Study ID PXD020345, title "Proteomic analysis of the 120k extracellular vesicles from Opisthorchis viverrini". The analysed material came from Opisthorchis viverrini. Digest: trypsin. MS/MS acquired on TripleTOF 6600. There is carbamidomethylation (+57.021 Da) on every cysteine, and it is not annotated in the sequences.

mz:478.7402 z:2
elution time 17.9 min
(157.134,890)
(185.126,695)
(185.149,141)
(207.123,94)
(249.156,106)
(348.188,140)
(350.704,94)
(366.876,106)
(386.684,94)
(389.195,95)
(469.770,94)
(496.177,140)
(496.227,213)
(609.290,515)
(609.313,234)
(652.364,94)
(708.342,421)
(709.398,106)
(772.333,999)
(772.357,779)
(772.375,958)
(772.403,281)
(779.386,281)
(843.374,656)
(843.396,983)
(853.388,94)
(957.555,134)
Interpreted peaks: y5 (609.290); y6 (772.357); y6++ (386.684); y7 (843.396); b2 (185.126); b3 (348.188); y7-CH4SO (779.386); a2 (157.134)
Match: IAYLM[+15.9949]SDK
Probability: 90%
Mods: oxidation on M5 | Chemical formula: C42H69N9O14S | Monoisotopic mass: 955.4685 Da | Matched intensity: 46% | Bonds covered: 3 of 7 | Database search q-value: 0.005 | Observed mass: 955.466 Da